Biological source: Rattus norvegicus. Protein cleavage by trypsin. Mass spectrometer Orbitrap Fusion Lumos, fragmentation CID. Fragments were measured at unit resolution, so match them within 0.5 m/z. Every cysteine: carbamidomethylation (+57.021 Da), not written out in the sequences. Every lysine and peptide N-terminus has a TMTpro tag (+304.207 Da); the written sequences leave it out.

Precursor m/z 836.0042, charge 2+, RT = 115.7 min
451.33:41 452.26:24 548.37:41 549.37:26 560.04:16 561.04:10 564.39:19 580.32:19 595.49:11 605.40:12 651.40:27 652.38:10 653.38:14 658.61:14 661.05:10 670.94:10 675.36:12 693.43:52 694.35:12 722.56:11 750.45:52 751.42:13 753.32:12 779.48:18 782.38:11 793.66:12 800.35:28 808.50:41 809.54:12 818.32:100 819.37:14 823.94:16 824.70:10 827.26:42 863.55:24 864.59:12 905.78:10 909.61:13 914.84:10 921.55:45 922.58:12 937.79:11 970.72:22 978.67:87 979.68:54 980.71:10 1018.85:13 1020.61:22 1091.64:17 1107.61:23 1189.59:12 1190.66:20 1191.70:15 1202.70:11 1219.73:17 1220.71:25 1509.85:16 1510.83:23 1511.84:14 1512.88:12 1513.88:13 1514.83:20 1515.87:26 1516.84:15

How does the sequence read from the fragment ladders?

The uncharged mass of the precursor at m/z 836.0042 (2+) is 1669.994 Da.

y ladder as read from the C-terminus, with water plus a proton (19.018) as the base:
y1 451.33: +432.31 = K(+304.21)
y2 564.39: +113.06 = L/I
y3 693.43: +129.04 = E
y4 808.50: +115.07 = D
y5 921.55: +113.05 = L/I
y6 1020.61: +99.06 = V
y7 1091.64: +71.03 = A
y8 1219.73: +128.09 = Q
From the end of the y ladder to the whole peptide (MH+): 451.27 = F with the terminal +304.21

b series from the N-terminal end, starting value H+ (1.007):
b1 452.26: +451.25 = F with the terminal +304.21
b2 580.32: +128.06 = Q
b3 651.40: +71.08 = A
b4 750.45: +99.05 = V
b5 863.55: +113.10 = L/I
b6 978.67: +115.12 = D
b7 1107.61: +128.94 = E
b8 1220.71: +113.10 = L/I
Interval from the last b ion to the full peptide (MH+ less H2O): 432.28 = K(+304.21)

Sequence matched: FQAVLDELK (theoretical mass 1669.990 Da). The masses do not tell L from I, so that choice is not read from the ladders.

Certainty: secure
Interpreted peaks: y1 = 451.33; b1 = 452.26; y2 = 564.39; b2 = 580.32; b3 = 651.40; b3 isotope = 652.38; y3 = 693.43; y3 isotope = 694.35; b4 = 750.45; b4 isotope = 751.42; y4 = 808.50; y4 isotope = 809.54; parent-H2O++ = 827.26; b5 = 863.55; b5 isotope = 864.59; y5 = 921.55; y5 isotope = 922.58; b6 = 978.67; b6 isotope = 979.68; y6 = 1020.61; y7 = 1091.64; b7 = 1107.61; b8-H2O or y8-NH3 = 1202.70; y8 = 1219.73; b8 = 1220.71